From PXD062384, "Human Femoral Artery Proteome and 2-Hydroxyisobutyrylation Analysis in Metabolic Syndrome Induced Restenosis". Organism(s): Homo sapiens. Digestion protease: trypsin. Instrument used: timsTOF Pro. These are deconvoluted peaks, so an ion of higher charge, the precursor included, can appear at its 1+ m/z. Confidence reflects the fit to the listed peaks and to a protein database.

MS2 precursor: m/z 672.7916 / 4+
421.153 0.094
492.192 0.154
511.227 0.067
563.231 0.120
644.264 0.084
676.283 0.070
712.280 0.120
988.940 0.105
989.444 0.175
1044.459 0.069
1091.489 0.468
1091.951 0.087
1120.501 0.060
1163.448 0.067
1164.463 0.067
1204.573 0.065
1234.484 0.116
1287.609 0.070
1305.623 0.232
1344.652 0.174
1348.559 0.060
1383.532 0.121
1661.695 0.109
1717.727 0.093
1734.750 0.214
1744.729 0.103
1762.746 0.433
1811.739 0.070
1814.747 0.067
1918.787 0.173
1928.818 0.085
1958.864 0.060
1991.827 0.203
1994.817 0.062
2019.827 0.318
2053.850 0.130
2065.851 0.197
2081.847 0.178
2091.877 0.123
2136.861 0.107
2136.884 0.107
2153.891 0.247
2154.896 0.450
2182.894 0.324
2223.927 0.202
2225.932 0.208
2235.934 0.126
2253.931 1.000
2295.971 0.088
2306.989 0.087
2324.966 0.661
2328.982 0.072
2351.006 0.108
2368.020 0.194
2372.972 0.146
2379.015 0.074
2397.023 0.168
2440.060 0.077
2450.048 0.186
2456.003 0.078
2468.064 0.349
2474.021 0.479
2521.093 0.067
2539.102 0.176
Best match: TLTSGGHAEHEGKPYC(cam)NHPC(cam)YAAM
Posterior probability: 85%
Other contenders: anything else (confidence 15%)
Theoretical neutral mass: 2687.1315 Da
Bond coverage: 8 of 23
Protein: Cysteine-rich protein 1 (CRIP1, P50238)
Position in protein: 37-60
Taxon: Homo sapiens
Measured neutral mass: 2687.137 Da
Ions assigned: int(PYC(cam)) at 421.153, int(PC(cam)YA) at 492.192, int(PC(cam)YAA) at 563.231, y(6) at 712.280, b(18)^2+ at 988.940, b(18)^2+ 13C at 989.444, b(11) at 1120.501, b(13)-H2O at 1287.609, b(13) at 1305.623, y(11) at 1383.532, b(18)-H2O at 1958.864, y(18)-H2O at 2153.891, y(18)-H2O 13C at 2154.896, y(21) at 2372.972, b(21)-H2O at 2379.015, b(21) at 2397.023, a(22) at 2440.060, b(22)-H2O at 2450.048, y(22)-H2O at 2456.003, b(22) at 2468.064, y(22) at 2474.021, b(23)-H2O at 2521.093, b(23) at 2539.102